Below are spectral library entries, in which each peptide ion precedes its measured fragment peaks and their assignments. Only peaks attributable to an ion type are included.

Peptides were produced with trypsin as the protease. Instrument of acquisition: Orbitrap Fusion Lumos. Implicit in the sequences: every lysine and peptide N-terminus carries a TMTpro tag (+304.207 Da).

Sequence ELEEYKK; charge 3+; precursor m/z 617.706
305.2135 (I=56) tag ion
406.2623 (I=18) a1
434.2567 (I=94) b1
442.3130 (I=17) y2++
451.3193 (I=100) y1
519.3496 (I=33) a2
523.8450 (I=31) y3++
547.3400 (I=35) b2
588.3649 (I=33) y4++
652.8887 (I=23) y5++
676.3844 (I=48) b3
700.8976 (I=32) b6++
709.4282 (I=55) y6++
805.4230 (I=67) b4
940.4973 (I=13) a5
968.4911 (I=34) b5
1046.6812 (I=16) y3
1175.7308 (I=18) y4
How sure: 0.99